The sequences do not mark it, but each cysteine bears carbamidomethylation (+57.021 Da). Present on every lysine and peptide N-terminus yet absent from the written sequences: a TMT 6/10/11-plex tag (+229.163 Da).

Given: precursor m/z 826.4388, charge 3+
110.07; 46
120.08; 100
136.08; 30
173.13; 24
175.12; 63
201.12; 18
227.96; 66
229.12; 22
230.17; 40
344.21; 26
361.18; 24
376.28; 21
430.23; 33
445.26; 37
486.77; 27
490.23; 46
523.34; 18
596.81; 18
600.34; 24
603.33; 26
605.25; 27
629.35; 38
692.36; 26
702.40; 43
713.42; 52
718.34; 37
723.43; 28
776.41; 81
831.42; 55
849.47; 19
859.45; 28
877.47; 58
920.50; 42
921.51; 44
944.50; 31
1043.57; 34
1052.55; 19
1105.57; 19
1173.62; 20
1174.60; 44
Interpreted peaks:
* 175.12 = y1 +R
* 361.18 = y3 +AD
* 490.23 = y4 +E
* 605.25 = y5 +D
* 718.34 = y6 +L
* 831.42 = y7 +I
* 944.50 = y8 +L
* 1043.57 = y9 +V
* 344.21 = b1 +N
* 445.26 = b2 +T
* 629.35 = b4 +PS
* 776.41 = b5 +F
* 877.47 = b6 +T
* 1105.57 = b8 +LD
* 859.45 = b6-H2O
* 1174.60 = b9-H2O
* 849.47 = a6
* 173.13 = int. SI-CO
* 201.12 = int. SI
* 229.12 = int. LD
* 120.08 = F immonium
* 230.17 = cleaved tag
Interpretation: NTPSFTLDSIEVLILDEADR (99%)
Elemental formula: C106[13C]4H178N25[15N]O38
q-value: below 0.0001
From protein: RNA helicase (Rs1, Q7JQN4)
Location: 296-315
Organism: Drosophila melanogaster
Measured neutral mass: 2476.295 Da

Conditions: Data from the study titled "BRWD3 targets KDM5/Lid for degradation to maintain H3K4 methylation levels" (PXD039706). The sample was prepared from Drosophila melanogaster. Sample conditions: material: embryos; time: 18-24 h after egg laying; extract: anti-HA immunoprecipitation; mixed conditions: BRWD3-HA IP and Oregon-R control IP, 3 replicates each. Proteolysis was carried out with trypsin. Spectra were acquired by HCD fragmentation; the instrument was Orbitrap Fusion.